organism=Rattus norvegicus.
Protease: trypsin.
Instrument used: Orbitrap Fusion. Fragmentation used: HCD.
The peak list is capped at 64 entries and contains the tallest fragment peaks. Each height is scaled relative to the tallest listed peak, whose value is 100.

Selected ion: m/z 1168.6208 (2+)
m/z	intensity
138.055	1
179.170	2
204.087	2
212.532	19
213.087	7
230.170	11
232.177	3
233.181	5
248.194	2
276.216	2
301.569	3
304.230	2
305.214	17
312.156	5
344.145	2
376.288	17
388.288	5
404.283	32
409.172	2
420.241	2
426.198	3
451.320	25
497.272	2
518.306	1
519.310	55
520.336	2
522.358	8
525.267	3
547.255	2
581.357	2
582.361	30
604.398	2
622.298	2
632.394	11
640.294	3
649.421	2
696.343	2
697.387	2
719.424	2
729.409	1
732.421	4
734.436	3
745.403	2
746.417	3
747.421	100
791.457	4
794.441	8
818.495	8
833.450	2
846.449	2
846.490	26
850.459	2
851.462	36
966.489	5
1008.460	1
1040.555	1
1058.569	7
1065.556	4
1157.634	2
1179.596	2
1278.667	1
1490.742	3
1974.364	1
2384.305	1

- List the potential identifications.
  - (tmtpro)-VDIDVPDVNVDGPDMK(tmtpro) - almost certain

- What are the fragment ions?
  747.42 (b4), 519.31 (b2), 851.46 (y5), 404.28 (b1), 582.36 (y2), 846.49 (b5), 451.32 (y1), 305.21 (tag ion), 376.29 (a1), 632.39 (b3), 794.44 (y4), 818.50 (a5), 1058.57 (b7), 213.09 (internal PD), 966.49 (y6), 312.16 (internal DVP), 1065.56 (y7), 426.20 (internal PDVN), 640.29 (internal PDVNVD), 1490.74 (y11), 525.27 (internal PDVNV), 604.40 (a3), 833.45 (y5-H2O), 1179.60 (y8), 697.39 (y3), 344.15 (internal DID), 719.42 (a4), 1157.63 (b8), 1278.67 (y9), 1040.56 (b7-H2O), 729.41 (b4-H2O)

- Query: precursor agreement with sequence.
  Calculated m/z 1168.6186 implies an error of +1.9 ppm.

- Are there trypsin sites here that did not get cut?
  No, none.

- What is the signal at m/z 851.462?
  That's y5 at m/z 851.462, in other words the last 5 residues (GPDMK), charge 1+.